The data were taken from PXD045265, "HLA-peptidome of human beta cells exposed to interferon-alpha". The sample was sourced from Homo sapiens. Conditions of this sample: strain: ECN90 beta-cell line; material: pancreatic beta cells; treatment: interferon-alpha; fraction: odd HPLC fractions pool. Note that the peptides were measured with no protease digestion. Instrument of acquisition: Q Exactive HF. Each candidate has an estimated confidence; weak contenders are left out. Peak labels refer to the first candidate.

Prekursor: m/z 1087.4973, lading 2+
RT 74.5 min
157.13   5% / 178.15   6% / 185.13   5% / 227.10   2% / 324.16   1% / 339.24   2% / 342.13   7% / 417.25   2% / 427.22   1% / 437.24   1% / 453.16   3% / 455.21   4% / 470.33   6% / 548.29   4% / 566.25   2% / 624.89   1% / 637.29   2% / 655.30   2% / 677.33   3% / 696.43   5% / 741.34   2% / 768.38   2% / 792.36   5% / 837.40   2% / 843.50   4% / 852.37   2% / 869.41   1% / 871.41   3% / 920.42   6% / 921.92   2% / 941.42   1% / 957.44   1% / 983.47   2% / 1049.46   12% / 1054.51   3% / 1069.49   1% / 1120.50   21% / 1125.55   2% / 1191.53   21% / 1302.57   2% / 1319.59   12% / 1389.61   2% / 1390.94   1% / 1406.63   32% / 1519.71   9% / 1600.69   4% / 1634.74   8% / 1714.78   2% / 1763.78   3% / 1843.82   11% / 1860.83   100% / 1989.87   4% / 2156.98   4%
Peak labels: 417.25 (y(3) +RLE), 548.29 (y(4) +M), 677.33 (y(5) +E), 792.36 (y(6) +D), 920.42 (y(7) +Q), 1049.46 (y(8) +E), 1120.50 (y(9) +A), 1191.53 (y(10) +A), 1319.59 (y(11) +Q), 1406.63 (y(12) +S), 1519.71 (y(13) +L), 1634.74 (y(14) +D), 1763.78 (y(15) +E), 1860.83 (y(16) +P), 1989.87 (y(17) +E), 185.13 (b(2) +AL), 655.30 (b(6)), 768.38 (b(7) +L), 983.47 (b(9) +SQ), 1054.51 (b(10) +A), 1125.55 (b(11) +A), 957.44 (b(17)^2), 1302.57 (y(11)-NH3), 1389.61 (y(12)-NH3), 1843.82 (y(16)-NH3), 921.92 (y(16)-H2O^2), 637.29 (b(6)-H2O), 837.40 (b(8)-H2O), 157.13 (a(2)), 227.10 (int(EP)), 342.13 (int(PED)), 455.21 (int(PEDL))
Putative peptide: ALEPEDLSQAAEQDEMRLE [near certain, 99%]
PTMs: none | Elemental formula: C89H144N24O37S | Calculated mass: 2172.9845 Da | Mass error: -2.0 ppm | Intensity explained: 85% | Bond coverage: 16 of 18 | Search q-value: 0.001 | Protein match: Somatostatin (SST, P61278) | Location: 67-85 | Species: Homo sapiens | Residues the ladder does not order: A1-L2, L18-E19